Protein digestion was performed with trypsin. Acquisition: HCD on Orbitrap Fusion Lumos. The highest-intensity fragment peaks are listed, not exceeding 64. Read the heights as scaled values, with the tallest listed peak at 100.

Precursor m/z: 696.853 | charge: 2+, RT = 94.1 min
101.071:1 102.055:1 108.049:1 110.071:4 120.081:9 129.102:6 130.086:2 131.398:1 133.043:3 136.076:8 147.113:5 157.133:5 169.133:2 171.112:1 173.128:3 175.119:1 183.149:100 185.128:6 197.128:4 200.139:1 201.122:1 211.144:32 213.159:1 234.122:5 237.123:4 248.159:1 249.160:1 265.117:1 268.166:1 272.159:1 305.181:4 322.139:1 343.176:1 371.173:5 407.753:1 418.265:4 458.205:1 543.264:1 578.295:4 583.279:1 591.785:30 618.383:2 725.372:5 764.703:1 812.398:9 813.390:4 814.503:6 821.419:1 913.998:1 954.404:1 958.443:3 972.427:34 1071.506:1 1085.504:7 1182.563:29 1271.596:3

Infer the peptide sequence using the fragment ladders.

The precursor has m/z 696.853 and charge 2+, which gives a neutral mass of 1391.691 Da.

y series, C-terminal end first, starting from the mass of water plus a proton (19.018):
y1 147.113: +128.095 = K
y2 248.159: +101.046 = T
y3 305.181: +57.022 = G
y4 418.265: +113.084 = L/I
y5 578.295: +160.030 = C(+57.02)
y7 812.398: +234.103 = a gap that may be A + Y, or F + S, or H + P (this step gives no order)
y8 972.427: +160.029 = C(+57.02)
y9 1085.504: +113.077 = L/I
y10 1182.563: +97.059 = P
What is left from the last y ion to MH+: 210.14 = a gap that may be L/I + P (this step gives no order)

Partial sequence: [gap 210.14]PLC[+57.0215][gap 234.103]C[+57.0215]LGTK. Leu and Ile weigh the same, so both are written L.

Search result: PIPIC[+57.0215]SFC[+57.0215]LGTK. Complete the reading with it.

210.14 = PI (calculated 210.137)
234.103 = SF (calculated 234.100)
The whole peptide comes to 1391.694 Da, against 1391.691 measured.

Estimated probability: 0.99
Labelled peaks:
ion	m/z
a2	183.149
y8	972.427
b2	211.144
y10(2+)	591.785
y10	1182.563
y7	812.398
imm(F)	120.081
y9	1085.504
y1-18	129.102
int. PIC[+57.0215]	371.173
y1	147.113
y3	305.181
y5	578.295
y4	418.265
imm(C(cam))	133.043
y1-17	130.086
y9(2+)	543.264
int. LG	171.112
y2	248.159
int. LGT	272.159
y10-17(2+)	583.279
int. PIC[+57.0215]S	458.205